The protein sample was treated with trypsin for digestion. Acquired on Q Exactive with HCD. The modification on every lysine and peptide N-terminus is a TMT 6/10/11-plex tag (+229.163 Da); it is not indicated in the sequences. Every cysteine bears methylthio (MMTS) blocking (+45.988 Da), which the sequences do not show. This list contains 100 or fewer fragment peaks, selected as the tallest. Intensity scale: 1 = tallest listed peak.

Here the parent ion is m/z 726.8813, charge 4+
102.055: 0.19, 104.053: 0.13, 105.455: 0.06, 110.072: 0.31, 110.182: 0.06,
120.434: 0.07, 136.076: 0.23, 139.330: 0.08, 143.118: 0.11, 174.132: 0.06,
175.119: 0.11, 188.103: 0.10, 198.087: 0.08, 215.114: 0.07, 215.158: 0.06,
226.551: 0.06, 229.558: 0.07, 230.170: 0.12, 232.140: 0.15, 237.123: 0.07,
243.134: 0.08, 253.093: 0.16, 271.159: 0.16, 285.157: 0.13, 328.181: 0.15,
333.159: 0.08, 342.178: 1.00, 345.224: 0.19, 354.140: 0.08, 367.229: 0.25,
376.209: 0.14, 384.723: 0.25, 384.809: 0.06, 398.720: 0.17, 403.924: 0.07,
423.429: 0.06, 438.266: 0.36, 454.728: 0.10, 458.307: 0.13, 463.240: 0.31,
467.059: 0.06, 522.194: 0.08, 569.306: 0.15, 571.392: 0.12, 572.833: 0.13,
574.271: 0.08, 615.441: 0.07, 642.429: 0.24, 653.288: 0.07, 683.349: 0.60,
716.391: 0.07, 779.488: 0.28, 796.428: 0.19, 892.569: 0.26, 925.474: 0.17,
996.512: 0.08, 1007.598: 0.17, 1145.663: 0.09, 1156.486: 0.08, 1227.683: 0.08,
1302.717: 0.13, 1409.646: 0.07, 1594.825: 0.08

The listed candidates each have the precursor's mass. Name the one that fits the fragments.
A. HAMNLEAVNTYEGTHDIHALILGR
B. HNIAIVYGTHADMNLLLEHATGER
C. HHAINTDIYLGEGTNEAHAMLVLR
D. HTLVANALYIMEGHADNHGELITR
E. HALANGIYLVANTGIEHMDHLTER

A

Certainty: 99%
Peaks accounted for: 102.055 (E immonium); 104.053 (M immonium); 110.072 (H immonium); 136.076 (Y immonium); 175.119 (y1); 215.114 (y2-17); 230.170 (intact tag); 232.140 (y2); 243.134 (internal LE); 253.093 (internal HD); 285.157 (b3^2); 342.178 (b4^2); 345.224 (y3); 354.140 (internal THD); 367.229 (b1); 398.720 (b5^2); 438.266 (b2); 454.728 (b6-17^2); 458.307 (y4); 463.240 (b6^2); 569.306 (b3); 571.392 (y5); 572.833 (y10^2); 642.429 (y6); 683.349 (b4); 716.391 (y13^2); 779.488 (y7); 796.428 (b5); 892.569 (y8); 925.474 (b6); 996.512 (b7); 1007.598 (y9); 1227.683 (y11-18); 1302.717 (y12); 1594.825 (y14)